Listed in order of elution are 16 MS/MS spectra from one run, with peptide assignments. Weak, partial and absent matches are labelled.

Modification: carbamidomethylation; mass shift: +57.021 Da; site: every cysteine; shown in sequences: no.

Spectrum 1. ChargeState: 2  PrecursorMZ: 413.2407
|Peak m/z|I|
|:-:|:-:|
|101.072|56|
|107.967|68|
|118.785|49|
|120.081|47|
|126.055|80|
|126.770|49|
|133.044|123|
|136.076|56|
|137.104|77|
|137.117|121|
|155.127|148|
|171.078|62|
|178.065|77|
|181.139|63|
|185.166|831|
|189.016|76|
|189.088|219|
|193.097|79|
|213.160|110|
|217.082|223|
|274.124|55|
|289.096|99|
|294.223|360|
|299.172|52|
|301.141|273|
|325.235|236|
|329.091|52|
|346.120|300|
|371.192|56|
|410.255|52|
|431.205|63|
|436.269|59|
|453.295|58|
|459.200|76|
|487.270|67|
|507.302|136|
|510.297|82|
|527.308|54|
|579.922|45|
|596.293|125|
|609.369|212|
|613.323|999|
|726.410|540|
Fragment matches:
ion	m/z
y_1 +K[Label:13C(6)15N(2)]	155.127
y_3 +GL	325.235
y_4 +Q	453.295
y_5 +C	613.323
y_6 +L	726.410
b_2 +VL	213.160
y_1-H2O	137.117
y_4-NH3	436.269
y_5-NH3	596.293
a_2	185.166
int. LC	274.124
int. CQ	289.096
int. QGL	299.172
int. CQG	346.120
immonium Q	101.072
immonium C(cam)	133.044
Best match: VLCQGLK[Label:13C(6)15N(2)]
Probability: 99%

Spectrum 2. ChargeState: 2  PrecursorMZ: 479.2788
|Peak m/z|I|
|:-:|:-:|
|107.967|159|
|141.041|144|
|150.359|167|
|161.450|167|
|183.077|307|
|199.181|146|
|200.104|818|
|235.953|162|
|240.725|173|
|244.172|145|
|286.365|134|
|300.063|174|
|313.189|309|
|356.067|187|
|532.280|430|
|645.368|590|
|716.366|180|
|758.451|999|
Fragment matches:
ion	m/z
y_4	532.280
y_5 +L	645.368
y_6 +L	758.451
b_2 +AQ	200.104
b_3 +L	313.189
b_2-NH3	183.077
Best match: AQLLQQTR
Probability: 75%

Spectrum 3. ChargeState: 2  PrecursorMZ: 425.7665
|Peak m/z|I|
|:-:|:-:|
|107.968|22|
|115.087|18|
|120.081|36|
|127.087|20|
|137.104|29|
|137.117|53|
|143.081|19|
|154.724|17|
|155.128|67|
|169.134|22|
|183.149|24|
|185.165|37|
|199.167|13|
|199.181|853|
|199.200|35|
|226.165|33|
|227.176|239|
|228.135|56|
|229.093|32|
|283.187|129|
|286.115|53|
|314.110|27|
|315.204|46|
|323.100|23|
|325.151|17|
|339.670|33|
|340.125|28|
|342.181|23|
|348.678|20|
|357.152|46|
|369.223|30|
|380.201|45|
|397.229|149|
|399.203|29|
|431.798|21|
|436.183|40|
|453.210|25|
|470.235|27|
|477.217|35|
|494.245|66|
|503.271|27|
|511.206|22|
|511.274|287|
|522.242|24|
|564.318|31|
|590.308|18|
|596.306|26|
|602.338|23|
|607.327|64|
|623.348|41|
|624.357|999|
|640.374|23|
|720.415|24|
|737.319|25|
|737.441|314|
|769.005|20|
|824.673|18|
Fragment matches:
ion	m/z
y_1 +K[Label:13C(6)15N(2)]	155.128
y_2 +A	226.165
y_3 +G	283.187
y_4 +N	397.229
y_5 +N	511.274
y_6 +L	624.357
y_7 +L	737.441
y_7++	369.223
b_2 +LL	227.176
y_1-H2O	137.117
y_4-NH3	380.201
y_5-NH3	494.245
y_6-NH3	607.327
y_7-NH3	720.415
a_2	199.181
int. LN	228.135
int. NN	229.093
int. NNG	286.115
int. LNN	342.181
int. NNGA	357.152
Best match: LLLNNGAK[Label:13C(6)15N(2)]
Probability: 99%

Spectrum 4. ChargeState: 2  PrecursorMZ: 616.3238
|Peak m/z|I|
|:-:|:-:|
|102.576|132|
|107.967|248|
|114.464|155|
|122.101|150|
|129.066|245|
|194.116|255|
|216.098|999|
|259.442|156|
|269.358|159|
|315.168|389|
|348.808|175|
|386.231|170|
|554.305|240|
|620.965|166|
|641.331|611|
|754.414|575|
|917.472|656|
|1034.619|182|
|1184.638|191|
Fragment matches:
ion	m/z
y_6	554.305
y_7 +S	641.331
y_8 +I	754.414
y_9 +Y	917.472
b_2 +TN	216.098
b_3 +V	315.168
int. AG	129.066
Best match: TNVYISSSAGAR[Label:13C(6)]
Probability: 90%

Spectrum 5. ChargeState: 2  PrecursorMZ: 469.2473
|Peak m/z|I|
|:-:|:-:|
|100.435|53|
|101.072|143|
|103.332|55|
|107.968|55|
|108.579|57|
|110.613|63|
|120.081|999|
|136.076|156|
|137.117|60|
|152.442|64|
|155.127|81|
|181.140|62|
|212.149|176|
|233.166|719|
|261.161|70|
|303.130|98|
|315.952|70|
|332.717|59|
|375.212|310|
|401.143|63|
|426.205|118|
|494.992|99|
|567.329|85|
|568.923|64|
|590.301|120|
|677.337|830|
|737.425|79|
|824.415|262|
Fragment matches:
ion	m/z
y_1 +K[Label:13C(6)15N(2)]	155.127
y_2 +G	212.149
y_3 +Y	375.212
y_5 +SQ	590.301
y_6 +S	677.337
y_7 +F	824.415
b_2 +LF	261.161
y_1-H2O	137.117
a_2	233.166
int. SSQ	303.130
immonium Q	101.072
immonium F	120.081
immonium Y	136.076
Best match: LFSSQYGK[Label:13C(6)15N(2)]
Probability: 99%

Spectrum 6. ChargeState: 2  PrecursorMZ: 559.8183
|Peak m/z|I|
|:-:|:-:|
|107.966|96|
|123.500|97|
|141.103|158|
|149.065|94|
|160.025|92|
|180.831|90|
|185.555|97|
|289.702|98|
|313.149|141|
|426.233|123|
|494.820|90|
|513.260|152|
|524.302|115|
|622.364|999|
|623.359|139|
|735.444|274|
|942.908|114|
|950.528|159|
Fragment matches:
ion	m/z
y_6	622.364
y_7 +L	735.444
y_9 +SQ	950.528
y_10++ +P	524.302
a_2	141.103
int. PSQ	313.149
int. PSQL	426.233
Best match: APSQLPLSGSR[Label:13C(6)]
Probability: 90%

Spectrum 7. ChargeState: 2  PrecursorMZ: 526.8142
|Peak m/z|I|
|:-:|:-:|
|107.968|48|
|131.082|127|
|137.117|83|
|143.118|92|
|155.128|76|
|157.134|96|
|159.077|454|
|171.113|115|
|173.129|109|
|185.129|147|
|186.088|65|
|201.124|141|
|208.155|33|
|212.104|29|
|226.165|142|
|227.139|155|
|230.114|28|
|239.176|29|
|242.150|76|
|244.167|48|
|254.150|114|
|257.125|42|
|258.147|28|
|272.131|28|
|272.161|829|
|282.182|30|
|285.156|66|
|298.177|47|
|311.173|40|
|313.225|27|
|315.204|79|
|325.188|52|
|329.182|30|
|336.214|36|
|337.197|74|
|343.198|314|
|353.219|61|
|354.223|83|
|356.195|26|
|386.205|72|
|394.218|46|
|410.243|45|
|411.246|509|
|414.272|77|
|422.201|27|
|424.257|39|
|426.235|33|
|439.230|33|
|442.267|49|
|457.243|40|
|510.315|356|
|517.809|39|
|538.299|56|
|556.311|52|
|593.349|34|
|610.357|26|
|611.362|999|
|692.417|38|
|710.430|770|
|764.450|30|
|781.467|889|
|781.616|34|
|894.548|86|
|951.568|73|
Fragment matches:
ion	m/z
y_1 +K[Label:13C(6)15N(2)]	155.128
y_2 +A	226.165
y_3 +Q	354.223
y_4 +G	411.246
y_5 +V	510.315
y_6 +T	611.362
y_7 +V	710.430
y_8 +A	781.467
y_9 +L	894.548
y_10 +G	951.568
b_2 +TG	159.077
b_3 +L	272.161
b_4 +A	343.198
b_5 +V	442.267
y_1-H2O	137.117
y_2-H2O	208.155
y_3-H2O	336.214
y_3-NH3	337.197
y_4-NH3	394.218
y_6-H2O	593.349
y_7-H2O	692.417
b_3-H2O	254.150
b_4-H2O	325.188
b_5-H2O	424.257
a_2	131.082
a_3	244.167
a_4	315.204
a_5	414.272
p-H2O++	517.809
int. GL-CO	143.118
int. LA-CO	157.134
int. GL	171.113
int. VT-CO	173.129
int. LA	185.129
int. GQ	186.088
int. VT	201.124
int. GLA	242.150
int. GQA	257.125
int. TVG	258.147
int. VGQ	285.156
int. VGQA	356.195
int. TVGQ	386.205
Best match: TGLAVTVGQAK[Label:13C(6)15N(2)]
Probability: 99%

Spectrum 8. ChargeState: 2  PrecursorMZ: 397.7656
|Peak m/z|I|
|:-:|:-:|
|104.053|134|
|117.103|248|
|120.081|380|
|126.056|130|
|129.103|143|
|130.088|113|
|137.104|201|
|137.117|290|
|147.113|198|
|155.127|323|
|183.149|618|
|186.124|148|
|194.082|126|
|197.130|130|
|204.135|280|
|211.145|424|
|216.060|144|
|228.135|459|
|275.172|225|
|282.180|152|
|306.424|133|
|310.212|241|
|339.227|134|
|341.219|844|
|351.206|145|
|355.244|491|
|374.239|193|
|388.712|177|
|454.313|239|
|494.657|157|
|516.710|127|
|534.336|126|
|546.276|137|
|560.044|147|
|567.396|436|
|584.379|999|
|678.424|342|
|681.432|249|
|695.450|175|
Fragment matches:
ion	m/z
y_1 +K[Label:13C(6)15N(2)]	155.127
y_3 +SI	355.244
y_4 +V	454.313
y_5 +I	567.396
y_6 +Q	695.450
b_2 +VQ	228.135
b_3 +I	341.219
y_1-H2O	137.117
y_6-NH3	678.424
y_6-H2O++	339.227
Best match: VQIVSIK[Label:13C(6)15N(2)]
Probability: 99%

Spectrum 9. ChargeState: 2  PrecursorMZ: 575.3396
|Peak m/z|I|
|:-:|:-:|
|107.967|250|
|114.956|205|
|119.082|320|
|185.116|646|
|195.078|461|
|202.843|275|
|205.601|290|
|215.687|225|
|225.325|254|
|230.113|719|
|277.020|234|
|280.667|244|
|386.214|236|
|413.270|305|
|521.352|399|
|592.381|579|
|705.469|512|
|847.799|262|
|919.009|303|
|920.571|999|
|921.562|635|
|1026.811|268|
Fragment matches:
ion	m/z
y_4	521.352
y_5 +A	592.381
y_6 +L	705.469
y_8 +SQ	920.571
b_2 +TQ	230.113
Best match: TQSQLAVQIR[Label:13C(6)]
Probability: 85%

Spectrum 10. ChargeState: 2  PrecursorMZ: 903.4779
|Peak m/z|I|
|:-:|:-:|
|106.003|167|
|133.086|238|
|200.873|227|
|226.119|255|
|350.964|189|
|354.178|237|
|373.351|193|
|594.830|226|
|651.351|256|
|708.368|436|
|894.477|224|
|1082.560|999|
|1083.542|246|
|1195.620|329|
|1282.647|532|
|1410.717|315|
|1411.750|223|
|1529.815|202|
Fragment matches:
ion	m/z
y_6	651.351
y_7 +G	708.368
y_9 +SV	894.477
y_11 +ST	1082.560
y_12 +I	1195.620
y_13 +S	1282.647
b_15	1410.717
int. PQ	226.119
int. PQQ	354.178
Best match: IGPQQSISTSVGPSASQR[Label:13C(6)]
Probability: 90%

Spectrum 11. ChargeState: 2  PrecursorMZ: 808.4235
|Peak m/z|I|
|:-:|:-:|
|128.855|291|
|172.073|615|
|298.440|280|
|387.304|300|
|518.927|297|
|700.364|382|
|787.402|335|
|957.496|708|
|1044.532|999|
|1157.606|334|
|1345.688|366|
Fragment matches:
ion	m/z
y_7	700.364
y_8 +S	787.402
y_10 +GL	957.496
y_11 +S	1044.532
y_12 +I	1157.606
y_14 +ST	1345.688
b_2 +GN	172.073
Best match: GNVSTISGLSSQTTGAK[Label:13C(6)15N(2)]
Probability: 90%

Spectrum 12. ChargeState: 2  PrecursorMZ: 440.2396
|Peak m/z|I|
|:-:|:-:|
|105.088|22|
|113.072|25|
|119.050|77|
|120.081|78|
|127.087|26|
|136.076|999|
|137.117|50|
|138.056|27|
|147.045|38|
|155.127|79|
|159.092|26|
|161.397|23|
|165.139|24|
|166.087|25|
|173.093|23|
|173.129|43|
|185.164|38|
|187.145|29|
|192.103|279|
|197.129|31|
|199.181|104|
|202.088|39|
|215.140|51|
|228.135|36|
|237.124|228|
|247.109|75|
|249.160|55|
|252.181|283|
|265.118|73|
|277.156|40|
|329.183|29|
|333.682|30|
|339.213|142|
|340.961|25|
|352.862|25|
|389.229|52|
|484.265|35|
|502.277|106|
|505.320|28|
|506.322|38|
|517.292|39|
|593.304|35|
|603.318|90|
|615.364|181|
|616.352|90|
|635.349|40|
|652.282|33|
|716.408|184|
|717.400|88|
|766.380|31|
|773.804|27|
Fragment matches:
ion	m/z
y_1 +K[Label:13C(6)15N(2)]	155.127
y_2 +P	252.181
y_3 +S	339.213
y_4 +Y	502.277
y_5 +I	615.364
y_6 +T	716.408
b_2 +YT	265.118
y_1-H2O	137.117
y_4-H2O	484.265
b_2-H2O	247.109
a_2	237.124
int. TI-CO	187.145
int. TI-H2O	197.129
int. TI	215.140
int. IY-CO	249.160
int. IY	277.156
immonium Y	136.076
Best match: YTIYSPK[Label:13C(6)15N(2)]
Probability: 99%

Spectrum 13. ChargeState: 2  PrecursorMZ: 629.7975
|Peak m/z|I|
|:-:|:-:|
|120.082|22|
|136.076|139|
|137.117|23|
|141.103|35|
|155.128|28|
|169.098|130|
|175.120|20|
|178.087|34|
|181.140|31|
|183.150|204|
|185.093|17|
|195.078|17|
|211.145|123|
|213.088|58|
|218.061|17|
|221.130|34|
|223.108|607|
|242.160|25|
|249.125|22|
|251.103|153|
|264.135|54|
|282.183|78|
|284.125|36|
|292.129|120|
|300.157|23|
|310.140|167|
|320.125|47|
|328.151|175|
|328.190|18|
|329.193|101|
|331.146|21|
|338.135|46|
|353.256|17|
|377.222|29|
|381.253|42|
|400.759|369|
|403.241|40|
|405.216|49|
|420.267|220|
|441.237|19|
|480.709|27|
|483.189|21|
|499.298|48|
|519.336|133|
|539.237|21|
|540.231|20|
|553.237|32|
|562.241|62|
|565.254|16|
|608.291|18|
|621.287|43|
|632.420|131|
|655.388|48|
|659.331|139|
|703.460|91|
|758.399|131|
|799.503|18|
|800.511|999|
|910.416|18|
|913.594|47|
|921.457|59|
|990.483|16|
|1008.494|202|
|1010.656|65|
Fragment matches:
ion	m/z
y_1 +K[Label:13C(6)15N(2)]	155.128
y_2 +S	242.160
y_3 +S	329.193
y_5 +GI	499.298
y_6 +C	659.331
y_7 +V	758.399
y_8 +Y	921.457
y_9 +S	1008.494
b_2 +SY	251.103
b_3 +S	338.135
y_1-H2O	137.117
y_9-H2O	990.483
b_3-H2O	320.125
b_4-H2O	483.189
a_2	223.108
a_3	310.140
p-NH3++	621.287
int. CGI	331.146
immonium Y	136.076
Best match: SYSYVCGISSK[Label:13C(6)15N(2)]
Probability: 99%

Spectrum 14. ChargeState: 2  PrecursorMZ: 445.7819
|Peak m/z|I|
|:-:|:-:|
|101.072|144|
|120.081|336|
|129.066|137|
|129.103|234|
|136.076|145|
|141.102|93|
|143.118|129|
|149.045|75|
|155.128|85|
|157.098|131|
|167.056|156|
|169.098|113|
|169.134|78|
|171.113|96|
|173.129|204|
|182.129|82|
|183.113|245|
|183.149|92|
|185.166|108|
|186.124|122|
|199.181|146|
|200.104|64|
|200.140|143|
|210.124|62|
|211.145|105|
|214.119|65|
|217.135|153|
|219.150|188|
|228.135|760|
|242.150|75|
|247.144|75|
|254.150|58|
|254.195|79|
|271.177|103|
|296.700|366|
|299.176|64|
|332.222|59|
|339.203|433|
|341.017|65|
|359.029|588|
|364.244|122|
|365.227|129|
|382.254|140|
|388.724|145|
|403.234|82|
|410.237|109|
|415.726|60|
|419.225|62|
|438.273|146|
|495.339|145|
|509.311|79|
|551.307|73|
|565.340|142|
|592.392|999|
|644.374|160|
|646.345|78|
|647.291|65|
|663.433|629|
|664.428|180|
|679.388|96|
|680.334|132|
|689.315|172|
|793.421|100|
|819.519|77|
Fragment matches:
ion	m/z
y_1 +K[Label:13C(6)15N(2)]	155.128
y_2 +V	254.195
y_3 +Q	382.254
y_4 +L	495.339
y_5 +P	592.392
y_5++	296.700
y_6 +A	663.433
y_6++	332.222
y_8 +GV	819.519
b_2 +AG	129.066
b_3 +V	228.135
b_4 +A	299.176
b_6 +PL	509.311
y_3-H2O	364.244
y_3-NH3	365.227
b_3-H2O	210.124
a_2	101.072
a_3	200.140
a_4	271.177
int. PLQ	339.203
int. PLQV	438.273
Best match: AGVAPLQVK[Label:13C(6)15N(2)]
Probability: 99%

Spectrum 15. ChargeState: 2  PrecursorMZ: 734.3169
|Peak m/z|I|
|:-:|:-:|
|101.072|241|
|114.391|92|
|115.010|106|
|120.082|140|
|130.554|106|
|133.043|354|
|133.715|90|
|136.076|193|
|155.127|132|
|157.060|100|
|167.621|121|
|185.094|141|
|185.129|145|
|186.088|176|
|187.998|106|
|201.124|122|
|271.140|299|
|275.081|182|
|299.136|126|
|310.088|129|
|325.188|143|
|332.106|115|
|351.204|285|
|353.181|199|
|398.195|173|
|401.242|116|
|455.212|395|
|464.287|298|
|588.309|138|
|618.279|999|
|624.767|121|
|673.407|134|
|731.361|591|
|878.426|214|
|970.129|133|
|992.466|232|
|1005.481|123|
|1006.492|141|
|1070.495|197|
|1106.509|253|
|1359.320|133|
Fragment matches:
ion	m/z
y_3 +GCR[Label:13C(6)]	398.195
y_4 +G	455.212
y_5 +Y	618.279
y_6 +I	731.361
y_7 +F	878.426
y_8 +N	992.466
y_9 +N	1106.509
int. GGC	275.081
immonium F	120.082
immonium C(cam)	133.043
immonium Y	136.076
Best match: NSCNNFIYGGCR[Label:13C(6)]
Probability: 99%

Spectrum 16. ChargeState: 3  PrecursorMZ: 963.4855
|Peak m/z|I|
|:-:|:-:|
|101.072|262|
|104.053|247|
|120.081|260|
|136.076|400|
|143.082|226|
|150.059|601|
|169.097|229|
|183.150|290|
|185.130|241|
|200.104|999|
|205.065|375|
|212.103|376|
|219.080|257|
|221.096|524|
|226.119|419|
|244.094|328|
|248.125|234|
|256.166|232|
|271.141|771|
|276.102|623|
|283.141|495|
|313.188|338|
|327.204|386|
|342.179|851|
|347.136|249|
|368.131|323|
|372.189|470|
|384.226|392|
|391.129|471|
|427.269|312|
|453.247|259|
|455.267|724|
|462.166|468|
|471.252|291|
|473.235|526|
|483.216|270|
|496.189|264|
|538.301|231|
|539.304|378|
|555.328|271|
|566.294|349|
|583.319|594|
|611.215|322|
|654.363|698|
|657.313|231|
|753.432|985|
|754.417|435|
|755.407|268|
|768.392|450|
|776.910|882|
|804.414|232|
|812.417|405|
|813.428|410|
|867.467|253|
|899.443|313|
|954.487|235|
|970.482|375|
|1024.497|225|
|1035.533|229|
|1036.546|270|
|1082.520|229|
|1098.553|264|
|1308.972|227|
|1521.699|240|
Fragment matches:
ion	m/z
y_1 +M	150.059
y_2 +A	221.096
y_3 +M[Oxidation]	368.131
y_5 +AG	496.189
y_6 +D	611.215
b_2 +AQ	200.104
b_3 +A	271.141
b_4 +A	342.179
b_5 +L	455.267
b_6 +Q	583.319
b_7 +A	654.363
b_8 +V	753.432
b_9 +N	867.467
b_10 +S	954.487
b_6-NH3	566.294
b_11-NH3	1036.546
a_5	427.269
a_6	555.328
int. DAG	244.094
int. AAL	256.166
int. AGM[Oxidation]	276.102
int. ALQ	313.188
int. ALAA	327.204
int. AGM[Oxidation]A	347.136
int. AVNS	372.189
int. QAAL	384.226
int. DAGM[Oxidation]	391.129
immonium Q	101.072
immonium M	104.053
Best match: AQAALQAVNSVQSGNLALAASAAAVDAGM[Oxidation]AM
Probability: 90%

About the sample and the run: Species: Homo sapiens. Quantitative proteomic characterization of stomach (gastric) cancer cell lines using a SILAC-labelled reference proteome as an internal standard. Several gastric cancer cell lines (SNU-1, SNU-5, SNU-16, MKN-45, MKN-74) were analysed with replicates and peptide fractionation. The sample: strain: SNU-5; material: cells; health: stomach cancer; fraction: fraction 7. Proteolysis was carried out with trypsin. The spectra come from Q Exactive, and fragmentation was by HCD.